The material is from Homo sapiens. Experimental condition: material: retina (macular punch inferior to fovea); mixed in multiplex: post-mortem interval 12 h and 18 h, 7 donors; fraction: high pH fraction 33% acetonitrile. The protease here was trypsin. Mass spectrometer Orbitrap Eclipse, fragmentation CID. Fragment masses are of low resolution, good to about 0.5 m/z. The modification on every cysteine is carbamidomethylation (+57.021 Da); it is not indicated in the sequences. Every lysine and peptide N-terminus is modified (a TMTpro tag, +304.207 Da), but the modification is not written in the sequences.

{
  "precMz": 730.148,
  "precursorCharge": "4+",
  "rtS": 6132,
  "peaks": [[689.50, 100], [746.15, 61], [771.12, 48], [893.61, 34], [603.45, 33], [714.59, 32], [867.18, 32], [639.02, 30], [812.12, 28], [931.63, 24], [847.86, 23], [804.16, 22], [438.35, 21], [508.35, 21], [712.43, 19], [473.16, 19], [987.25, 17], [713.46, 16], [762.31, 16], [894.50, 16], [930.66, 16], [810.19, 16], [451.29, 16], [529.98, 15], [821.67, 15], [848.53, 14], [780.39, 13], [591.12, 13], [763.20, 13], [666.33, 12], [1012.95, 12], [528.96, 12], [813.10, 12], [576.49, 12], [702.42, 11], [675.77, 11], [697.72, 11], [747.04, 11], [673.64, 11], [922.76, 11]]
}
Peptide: LNITFYENQITAFLGHN(deam)GAGK - very likely
Modifications: deamidation on N17 | Explained intensity: 62% | Bond coverage: 12 of 20 | Protein match: Retinal-specific phospholipid-transporting ATPase ABCA4 (ABCA4, P78363) | Residues: 949-969 | Organism: Homo sapiens | Measured neutral mass: 2916.563 Da | Order not shown by the fragments: L1-F5, G15-A19
Matched peaks:
y11^2 689.50
y12^2 746.15
b10^2 771.12
b5 893.61
y9^2 603.45
b9^2 714.59
y14^2 867.18
y10^2 639.02
y15^2 931.63
y2 508.35
b14^2 987.25
b5 iso1 894.50
b13^2 930.66
y13^2 810.19
y1 451.29
y8^2 529.98
b11^2 821.67
y16^2 1012.95